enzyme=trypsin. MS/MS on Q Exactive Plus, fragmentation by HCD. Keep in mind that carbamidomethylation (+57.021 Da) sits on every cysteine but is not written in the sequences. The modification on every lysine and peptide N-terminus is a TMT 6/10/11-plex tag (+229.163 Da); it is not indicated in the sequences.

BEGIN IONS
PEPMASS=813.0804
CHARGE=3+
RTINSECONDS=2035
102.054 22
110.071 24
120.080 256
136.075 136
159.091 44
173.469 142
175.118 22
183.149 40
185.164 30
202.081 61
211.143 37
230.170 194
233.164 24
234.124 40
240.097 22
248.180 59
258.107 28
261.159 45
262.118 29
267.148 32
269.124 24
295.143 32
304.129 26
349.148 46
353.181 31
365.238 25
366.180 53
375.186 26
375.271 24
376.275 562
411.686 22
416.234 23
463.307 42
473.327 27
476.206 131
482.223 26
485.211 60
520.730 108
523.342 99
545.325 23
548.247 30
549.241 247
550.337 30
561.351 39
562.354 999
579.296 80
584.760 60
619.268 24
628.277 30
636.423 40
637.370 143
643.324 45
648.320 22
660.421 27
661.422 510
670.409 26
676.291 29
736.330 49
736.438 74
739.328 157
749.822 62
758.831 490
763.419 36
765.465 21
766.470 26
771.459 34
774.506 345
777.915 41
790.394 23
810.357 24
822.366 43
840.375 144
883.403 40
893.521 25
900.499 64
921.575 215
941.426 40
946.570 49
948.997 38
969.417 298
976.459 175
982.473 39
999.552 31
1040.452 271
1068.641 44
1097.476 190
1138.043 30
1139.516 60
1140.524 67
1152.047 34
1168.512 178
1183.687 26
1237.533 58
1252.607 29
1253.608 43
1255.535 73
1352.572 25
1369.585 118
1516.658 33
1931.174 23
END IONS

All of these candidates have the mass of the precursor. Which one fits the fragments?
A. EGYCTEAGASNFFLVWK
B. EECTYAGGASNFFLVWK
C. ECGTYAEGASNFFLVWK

Which one? A, EGYCTEAGASNFFLVWK. Number of matched b and y ions: 17 for A, 13 for B and 13 for C.

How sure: 99%
Marked peaks: y1+ +K (376.275); y2+ +W (562.354); y3+ +V (661.422); y4+ +L (774.506); y5+ +F (921.575); y6+ +F (1068.641); b2+ +EG (416.234); b3+ +Y (579.296); b4+ +C (739.328); b5+ +T (840.375); b6+ +E (969.417); b7+ +A (1040.452); b8+ +G (1097.476); b9+ +A (1168.512); b10+ +S (1255.535); b11+ +N (1369.585); b12+ +F (1516.658); y2-NH3+ (545.325); b5-H2O+ (822.366); b10-H2O+ (1237.533); a6+ (941.426); a9+ (1140.524); SN internal (202.081); FL-CO internal (233.164); NF-CO internal (234.124); EAG-H2O internal (240.097); EAG internal (258.107); FL internal (261.159); NF internal (262.118); FF-CO internal (267.148); FF internal (295.143); SNF internal (349.148); immonium E (102.054); immonium F (120.080); immonium Y (136.075); immonium W (159.091); whole tag (230.170)